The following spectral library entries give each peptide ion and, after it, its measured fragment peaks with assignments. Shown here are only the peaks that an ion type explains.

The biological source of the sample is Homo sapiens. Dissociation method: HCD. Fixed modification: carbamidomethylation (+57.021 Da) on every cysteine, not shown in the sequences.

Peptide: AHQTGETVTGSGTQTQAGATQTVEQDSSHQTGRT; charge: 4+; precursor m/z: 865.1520
901.919=1.00 [y17^2+]
937.437=0.91 [y18^2+]
1051.991=0.52 [y20^2+]
209.104=0.46 [b2]
1001.466=0.45 [y19^2+]
992.955=0.42 [y19-NH3^2+]
824.389=0.38 [b8]
1245.548=0.37 [y11]
837.887=0.32 [y15^2+]
873.411=0.28 [y8]
337.162=0.25 [b3]
1116.512=0.24 [y10]
230.114=0.23 [int. QT]
1069.488=0.22 [b11]
707.313=0.20 [b7-H2O]
925.437=0.20 [b9]
806.378=0.20 [b8-H2O]
893.413=0.19 [y17-NH3^2+]
1107.015=0.16 [b23^2+]
856.400=0.16 [y8-NH3]
988.442=0.16 [y9]
463.223=0.15 [b9^2+]
1445.667=0.15 [y13]
1227.557=0.15 [b13]
175.072=0.14 [int. SS]
434.236=0.14 [y4]
333.188=0.14 [y3]
624.274=0.14 [b6]
723.833=0.13 [y13^2+ isotope]
1043.477=0.09 [y20-NH3^2+]
699.351=0.09 [y6]
1344.613=0.09 [y12]
723.336=0.09 [y13^2+]
102.055=0.09 [y1-H2O]
907.425=0.09 [b9-H2O]
101.072=0.08 [imm Q]
1098.506=0.08 [y10-H2O]
1116.016=0.08 [y21^2+]
562.298=0.08 [y5]
787.362=0.08 [y14^2+]
828.891=0.08 [y15-H2O^2+]
928.933=0.07 [y18-NH3^2+]
Posterior probability: 99%

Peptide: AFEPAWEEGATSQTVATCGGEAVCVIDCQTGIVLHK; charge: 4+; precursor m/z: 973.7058
1145.042=1.00 [y21^2+ isotope]
1170.582=0.60 [y10]
1542.758=0.54 [y13]
1144.540=0.54 [y21^2+]
1283.679=0.53 [y11]
1058.508=0.46 [y19^2+]
1109.022=0.43 [y20^2+]
978.479=0.37 [y18^2+]
702.319=0.36 [b6]
284.171=0.36 [y2]
1194.088=0.34 [y22^2+]
1055.560=0.32 [y9]
348.154=0.27 [b3]
496.322=0.26 [y4]
1088.462=0.26 [b10]
960.426=0.24 [b8]
397.253=0.22 [y3]
666.430=0.15 [y6]
1382.742=0.15 [y12]
767.473=0.14 [y7]
516.248=0.13 [b5]
1712.882=0.13 [y15]
1525.766=0.13 [y13-NH3]
418.191=0.09 [int. TSQT]
1136.052=0.09 [y21-NH3^2+]
355.172=0.09 [int. PAW]
831.357=0.08 [b7]
404.121=0.08 [int. DCQ]
Posterior probability: 99%